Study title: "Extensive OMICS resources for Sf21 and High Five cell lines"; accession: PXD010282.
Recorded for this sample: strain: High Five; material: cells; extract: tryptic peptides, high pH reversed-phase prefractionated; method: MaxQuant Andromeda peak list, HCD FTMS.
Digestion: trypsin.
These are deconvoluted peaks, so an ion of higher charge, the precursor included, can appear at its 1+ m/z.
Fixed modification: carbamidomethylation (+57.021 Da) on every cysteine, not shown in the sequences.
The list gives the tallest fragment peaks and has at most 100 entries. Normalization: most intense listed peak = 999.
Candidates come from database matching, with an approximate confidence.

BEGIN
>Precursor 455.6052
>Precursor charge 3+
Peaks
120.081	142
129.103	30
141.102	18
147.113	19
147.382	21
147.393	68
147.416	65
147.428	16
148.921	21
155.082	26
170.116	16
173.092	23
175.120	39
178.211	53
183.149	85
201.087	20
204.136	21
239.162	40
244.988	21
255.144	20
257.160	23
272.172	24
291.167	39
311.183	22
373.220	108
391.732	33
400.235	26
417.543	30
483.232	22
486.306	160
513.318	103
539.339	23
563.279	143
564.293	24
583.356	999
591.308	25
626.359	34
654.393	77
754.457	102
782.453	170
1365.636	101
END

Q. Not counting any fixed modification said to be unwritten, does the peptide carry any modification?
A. No.

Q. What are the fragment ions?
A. 175.120: y1+ +R | 272.172: y2+ +P | 373.220: y3+ +T | 486.306: y4+ +I | 583.356: y5+ +P | 654.393: y6+ +A | 626.359: y11++ | 513.318: b4+ | 257.160: b4++ | 782.453: b7+ +PTA | 391.732: b7++ | 255.144: y2-NH3+ | 754.457: a7+ | 155.082: TA-H2O internal | 173.092: TA internal

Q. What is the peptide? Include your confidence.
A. IKRDPTAPITPR (confidence 0.99)

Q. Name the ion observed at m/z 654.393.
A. m/z 654.393 is identified as y6+, representing the last 6 residues (APITPR), charge 1+.

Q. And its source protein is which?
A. Alpha-1,4 glucan phosphorylase (LOC113497652, A0A7E5VXW0, Trichoplusia ni), residues 590 to 601.